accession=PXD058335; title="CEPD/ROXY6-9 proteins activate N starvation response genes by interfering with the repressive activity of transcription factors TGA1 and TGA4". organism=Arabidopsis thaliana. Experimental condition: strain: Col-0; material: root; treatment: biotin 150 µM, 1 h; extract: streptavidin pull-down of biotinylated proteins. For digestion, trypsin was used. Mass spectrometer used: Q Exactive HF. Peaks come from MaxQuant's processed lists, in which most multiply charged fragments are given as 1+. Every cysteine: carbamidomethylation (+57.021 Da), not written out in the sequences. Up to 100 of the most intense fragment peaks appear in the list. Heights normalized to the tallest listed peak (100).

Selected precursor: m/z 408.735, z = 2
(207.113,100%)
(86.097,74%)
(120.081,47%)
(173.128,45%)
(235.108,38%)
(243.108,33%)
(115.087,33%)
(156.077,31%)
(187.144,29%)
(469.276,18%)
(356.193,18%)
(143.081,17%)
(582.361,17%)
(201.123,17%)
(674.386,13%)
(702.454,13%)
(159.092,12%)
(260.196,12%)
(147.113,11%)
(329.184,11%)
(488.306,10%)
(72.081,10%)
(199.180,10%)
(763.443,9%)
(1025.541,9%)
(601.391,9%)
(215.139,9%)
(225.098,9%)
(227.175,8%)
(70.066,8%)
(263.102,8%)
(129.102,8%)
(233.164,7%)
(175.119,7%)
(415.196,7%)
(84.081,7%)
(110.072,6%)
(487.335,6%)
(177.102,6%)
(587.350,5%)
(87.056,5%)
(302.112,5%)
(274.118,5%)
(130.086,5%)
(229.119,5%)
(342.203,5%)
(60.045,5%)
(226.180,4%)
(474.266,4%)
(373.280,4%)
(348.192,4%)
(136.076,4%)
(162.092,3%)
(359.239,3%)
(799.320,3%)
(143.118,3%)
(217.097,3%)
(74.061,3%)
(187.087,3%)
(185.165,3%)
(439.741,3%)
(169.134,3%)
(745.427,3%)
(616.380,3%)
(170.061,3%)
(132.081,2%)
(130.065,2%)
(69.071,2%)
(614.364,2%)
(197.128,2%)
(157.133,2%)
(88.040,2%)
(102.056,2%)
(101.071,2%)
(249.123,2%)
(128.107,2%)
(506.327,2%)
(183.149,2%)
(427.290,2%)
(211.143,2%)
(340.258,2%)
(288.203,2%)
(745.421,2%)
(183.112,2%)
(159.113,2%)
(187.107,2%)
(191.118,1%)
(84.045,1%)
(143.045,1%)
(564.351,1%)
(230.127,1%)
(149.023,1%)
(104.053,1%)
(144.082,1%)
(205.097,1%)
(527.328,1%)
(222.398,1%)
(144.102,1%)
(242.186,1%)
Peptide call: AAWDLLK
Posterior probability: 0.50
Competing matches: AAWDILK (confidence 0.50)
Fragment ions (first sequence):
  147.113 y1
  260.196 y2
  373.280 y3
  488.306 y4
  674.386 y5
  745.427 y6
  143.081 b2
  129.102 y1-H2O
  130.086 y1-NH3
  242.186 y2-H2O
  329.184 y5-NH3++
  115.087 a2
  342.203 DLL internal
  415.196 WDL internal
  84.081 imm. K-NH3
  86.097 imm. L/I
  88.040 imm. D
  159.092 imm. W